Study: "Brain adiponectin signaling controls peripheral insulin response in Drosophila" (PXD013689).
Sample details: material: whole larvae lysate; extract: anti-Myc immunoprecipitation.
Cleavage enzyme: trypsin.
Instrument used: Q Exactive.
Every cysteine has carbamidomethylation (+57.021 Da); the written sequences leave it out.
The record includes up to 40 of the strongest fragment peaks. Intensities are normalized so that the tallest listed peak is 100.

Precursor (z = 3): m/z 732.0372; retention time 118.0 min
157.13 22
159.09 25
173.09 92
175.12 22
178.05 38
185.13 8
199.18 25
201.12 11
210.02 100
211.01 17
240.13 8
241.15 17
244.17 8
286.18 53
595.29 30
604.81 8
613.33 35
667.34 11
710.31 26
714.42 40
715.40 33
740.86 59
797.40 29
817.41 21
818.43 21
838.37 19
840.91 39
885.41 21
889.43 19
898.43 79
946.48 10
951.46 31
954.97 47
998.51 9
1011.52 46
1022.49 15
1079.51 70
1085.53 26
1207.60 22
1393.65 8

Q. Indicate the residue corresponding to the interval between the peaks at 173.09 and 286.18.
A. Taking the difference yields 113.09, in agreement with leucine or isoleucine (L/I), residue mass 113.08.

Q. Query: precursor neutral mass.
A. The expression (m/z − 1.00728) × 3 evaluates to 2193.090 Da.

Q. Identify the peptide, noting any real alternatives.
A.
1. TALLDSLSGEKGALQDYQER, probability 99%

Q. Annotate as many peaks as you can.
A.
internal-AL-CO 157.13
b2 173.09
y1 175.12
internal-AL 185.13
internal-SL 201.12
b3 286.18
y4 595.29
b13-H2O++ 613.33
y5 710.31
y13++ 740.86
y14++ 797.40
y6 838.37
y15++ 840.91
y16-H2O++ 889.43
y16++ 898.43
y7 951.46
y17++ 954.97
y18++ 1011.52
y8 1022.49
y9 1079.51
y10 1207.60

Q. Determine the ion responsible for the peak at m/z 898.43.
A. m/z 898.43 represents y16++, namely the last 16 residues (DSLSGEKGALQDYQER), charge 2+.